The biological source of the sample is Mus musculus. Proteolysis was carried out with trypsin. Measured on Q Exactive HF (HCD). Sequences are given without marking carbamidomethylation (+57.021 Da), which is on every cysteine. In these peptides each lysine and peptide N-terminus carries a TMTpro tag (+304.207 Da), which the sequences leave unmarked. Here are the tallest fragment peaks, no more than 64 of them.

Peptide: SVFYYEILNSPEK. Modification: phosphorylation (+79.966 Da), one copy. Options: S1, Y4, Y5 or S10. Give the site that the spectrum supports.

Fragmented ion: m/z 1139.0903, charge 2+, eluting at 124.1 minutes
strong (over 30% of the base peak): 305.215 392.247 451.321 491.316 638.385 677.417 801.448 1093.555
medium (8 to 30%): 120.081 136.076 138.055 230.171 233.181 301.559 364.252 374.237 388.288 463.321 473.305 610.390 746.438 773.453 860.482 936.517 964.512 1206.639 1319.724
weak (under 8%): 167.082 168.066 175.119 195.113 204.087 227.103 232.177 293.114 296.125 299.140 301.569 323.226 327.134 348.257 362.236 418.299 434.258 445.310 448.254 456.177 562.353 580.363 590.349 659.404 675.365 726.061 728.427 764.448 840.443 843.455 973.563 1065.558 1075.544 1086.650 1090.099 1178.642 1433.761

The modified residue is S10: SVFYYEILNS[Phospho]PEK. Looking at b(5) at 964.512, b(6) at 1093.555 and b(7) at 1206.639, the match is with S10, not with Y5. The modification must be on S10, not on Y4, to fit b(4) at 801.448, b(5) at 964.512 and b(6) at 1093.555. When tested against b(1) at 392.247, b(3) at 638.385 and b(6) at 1093.555, the placement at S10 holds and the placement at S1 does not.

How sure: near certain, 99%
Fragment annotation: y(3) = 677.417, y(1) = 451.321, b(1) = 392.247, b(3) = 638.385, b(6) = 1093.555, b(2) = 491.316, b(4) = 801.448, cleaved tag = 305.215, b(5) = 964.512, y(5)-98 = 860.482, y(4)-98 = 746.438, a(4) = 773.453, a(2) = 463.321, b(7) = 1206.639, a(3) = 610.390, b(2)-18 = 473.305, a(5) = 936.517, a(1) = 364.252, imm F = 120.081, imm Y = 136.076, b(8) = 1319.724, y(2) = 580.363, a(6) = 1065.558, int. YE = 293.114, y(2)-18 = 562.353, y(7)-98 = 1086.650, a(7) = 1178.642, int. YYE = 456.177, y(6)-98 = 973.563, y(3)-18 = 659.404, b(9) = 1433.761, int. YY-28 = 299.140, b(6)-18 = 1075.544, int. YY = 327.134, precursor-98^2 = 1090.099, int. PE = 227.103